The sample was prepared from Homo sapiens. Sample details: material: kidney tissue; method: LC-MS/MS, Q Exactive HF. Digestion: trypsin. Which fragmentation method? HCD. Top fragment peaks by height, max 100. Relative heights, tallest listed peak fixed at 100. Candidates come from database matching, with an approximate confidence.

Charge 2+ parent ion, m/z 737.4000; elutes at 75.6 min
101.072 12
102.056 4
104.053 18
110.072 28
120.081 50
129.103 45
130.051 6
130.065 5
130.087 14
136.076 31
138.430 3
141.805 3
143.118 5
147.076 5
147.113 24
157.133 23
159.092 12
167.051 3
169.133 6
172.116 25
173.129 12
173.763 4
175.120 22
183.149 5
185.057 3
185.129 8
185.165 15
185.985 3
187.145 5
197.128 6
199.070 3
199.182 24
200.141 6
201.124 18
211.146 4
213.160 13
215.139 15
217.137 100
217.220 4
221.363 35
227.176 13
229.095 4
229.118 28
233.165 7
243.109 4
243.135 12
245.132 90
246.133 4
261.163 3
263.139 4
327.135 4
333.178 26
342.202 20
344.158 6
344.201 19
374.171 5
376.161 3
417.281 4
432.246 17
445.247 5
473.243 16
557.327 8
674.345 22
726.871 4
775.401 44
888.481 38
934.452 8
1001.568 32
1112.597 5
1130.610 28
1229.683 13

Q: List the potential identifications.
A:
* MLVELLTNQVGEK - confident

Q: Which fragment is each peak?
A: a2 (217.137) | b2 (245.132) | y1-H2O (129.103) | y7 (775.401) | y8 (888.481) | y9 (1001.568) | int VE (229.118) | y10 (1130.610) | y3 (333.178) | y1 (147.113) | int LL-CO (199.182) | y6 (674.345) | int LVE (342.202) | b3 (344.201) | int VE-CO (201.124) | immonium M (104.053) | y4 (432.246) | b4 (473.243) | int LV-CO (185.165) | int LT (215.139) | y1-NH3 (130.087) | int LV (213.160) | int LL (227.176) | y11 (1229.683) | immonium Q (101.072) | int EL (243.135) | int TNQ (344.158) | int LT-H2O (197.128) | a4 (445.247) | y10-H2O (1112.597) | int LT-CO (187.145) | int NQ (243.109) | immonium E (102.056)

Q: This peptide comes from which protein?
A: Cullin-9 (CUL9, Q8IWT3), residues 733 to 745.

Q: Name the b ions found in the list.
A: b2, b3 and b4.

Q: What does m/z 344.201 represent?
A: The identity of the m/z 344.201 peak is b3: the first 3 residues (MLV), charge 1+.